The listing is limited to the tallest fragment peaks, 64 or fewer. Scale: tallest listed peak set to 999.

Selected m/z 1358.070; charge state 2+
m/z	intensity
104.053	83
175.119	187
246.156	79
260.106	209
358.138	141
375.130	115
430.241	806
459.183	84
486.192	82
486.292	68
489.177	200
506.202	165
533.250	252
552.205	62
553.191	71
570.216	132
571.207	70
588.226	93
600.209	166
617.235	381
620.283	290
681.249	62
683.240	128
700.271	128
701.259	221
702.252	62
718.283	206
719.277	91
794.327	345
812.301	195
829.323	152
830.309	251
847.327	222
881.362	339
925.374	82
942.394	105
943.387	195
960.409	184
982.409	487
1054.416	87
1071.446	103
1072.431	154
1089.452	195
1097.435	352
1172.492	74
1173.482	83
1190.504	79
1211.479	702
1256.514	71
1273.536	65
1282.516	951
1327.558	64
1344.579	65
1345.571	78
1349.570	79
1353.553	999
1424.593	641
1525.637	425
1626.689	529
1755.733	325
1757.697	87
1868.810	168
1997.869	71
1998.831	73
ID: MQDNQTELETTAAANDTSC(pam)SCPSAR (prob. 90%)
Modified residues: propionamide on C19
Calculated mass: 2714.1218 Da
Intensity explained: 85%
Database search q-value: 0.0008
Protein: DUF883 domain-containing protein (Amuc_0162, B2ULW2)
Location: 1-25
Order taken from the database: M1-Q2, P22-S23
Annotated peaks:
ion	m/z
y1	175.12
y2	246.16
y4	430.24
y5	533.25
y6	620.28
y7	794.33
y8	881.36
y9	982.41
y10	1097.44
y11	1211.48
y12	1282.52
y13	1353.55
y14	1424.59
y15	1525.64
y16	1626.69
y17	1755.73
y18	1868.81
y19	1997.87
b2	260.11
b3	375.13
b4	489.18
b5	617.24
b6	718.28
b7	847.33
b8	960.41
b9	1089.45
b10	1190.50
b5-NH3	600.21
b6-H2O	700.27
b6-NH3	701.26
b7-H2O	829.32
b8-H2O	942.39
b8-NH3	943.39
b9-H2O	1071.45
b9-NH3	1072.43
b10-H2O	1172.49
b10-NH3	1173.48
b11-H2O	1273.54
b12-H2O	1344.58
internal QDN	358.14
internal DNQT	459.18
internal QDNQ	486.19
M immonium	104.05
b12-H2O M+1	1345.57

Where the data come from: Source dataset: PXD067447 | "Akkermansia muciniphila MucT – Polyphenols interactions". The sample is from Akkermansia muciniphila ATCC BAA-835. Sample conditions: strain: MucT (ATCC BAA-835); material: cells; medium: basal medium; treatment: vehicle control; time: 21 h. Enzyme: trypsin. Instrument: Orbitrap Exploris 480, HCD.